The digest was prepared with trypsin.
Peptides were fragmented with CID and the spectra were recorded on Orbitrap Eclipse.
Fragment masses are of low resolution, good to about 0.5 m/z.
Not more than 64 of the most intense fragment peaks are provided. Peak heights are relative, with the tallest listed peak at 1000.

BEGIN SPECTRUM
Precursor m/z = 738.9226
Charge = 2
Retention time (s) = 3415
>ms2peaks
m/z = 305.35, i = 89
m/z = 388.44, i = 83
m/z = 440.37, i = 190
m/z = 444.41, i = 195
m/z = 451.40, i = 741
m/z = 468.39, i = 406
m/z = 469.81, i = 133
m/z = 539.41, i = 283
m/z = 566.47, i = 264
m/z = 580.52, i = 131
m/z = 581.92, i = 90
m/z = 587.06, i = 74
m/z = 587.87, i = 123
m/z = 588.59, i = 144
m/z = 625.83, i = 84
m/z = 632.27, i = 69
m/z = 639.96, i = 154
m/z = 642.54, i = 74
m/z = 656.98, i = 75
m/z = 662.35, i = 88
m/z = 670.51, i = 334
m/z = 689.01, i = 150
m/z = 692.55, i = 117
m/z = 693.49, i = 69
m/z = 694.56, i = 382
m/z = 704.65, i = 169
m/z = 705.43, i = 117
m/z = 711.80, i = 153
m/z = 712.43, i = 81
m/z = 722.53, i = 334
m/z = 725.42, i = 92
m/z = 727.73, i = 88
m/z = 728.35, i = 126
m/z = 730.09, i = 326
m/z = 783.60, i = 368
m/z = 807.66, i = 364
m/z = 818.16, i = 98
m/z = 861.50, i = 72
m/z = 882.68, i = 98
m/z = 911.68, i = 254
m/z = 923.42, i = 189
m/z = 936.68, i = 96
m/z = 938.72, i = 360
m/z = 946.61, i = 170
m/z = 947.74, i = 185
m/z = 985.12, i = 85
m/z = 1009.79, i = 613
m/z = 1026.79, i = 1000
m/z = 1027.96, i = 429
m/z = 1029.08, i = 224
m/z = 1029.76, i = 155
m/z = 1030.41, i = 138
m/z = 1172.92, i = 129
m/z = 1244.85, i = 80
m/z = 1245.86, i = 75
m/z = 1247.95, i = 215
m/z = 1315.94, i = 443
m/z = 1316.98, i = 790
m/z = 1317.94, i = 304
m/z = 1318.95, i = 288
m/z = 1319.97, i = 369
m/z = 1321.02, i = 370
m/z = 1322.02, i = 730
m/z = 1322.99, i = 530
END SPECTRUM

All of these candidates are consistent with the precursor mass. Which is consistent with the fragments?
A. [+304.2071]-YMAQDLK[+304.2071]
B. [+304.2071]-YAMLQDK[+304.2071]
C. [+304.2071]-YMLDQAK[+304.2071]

B, namely [+304.2071]-YAMLQDK[+304.2071].

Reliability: 0.99
Interpreted peaks: 451.40 y1+; 566.47 y2+; 694.56 y3+; 807.66 y4+; 938.72 y5+; 1009.79 y6+; 468.39 b1+; 539.41 b2+; 670.51 b3+; 783.60 b4+; 911.68 b5+; 1026.79 b6+; 440.37 a1+; 642.54 a3+; 730.09 precursor-H2O++; 1027.96 b6+ iso1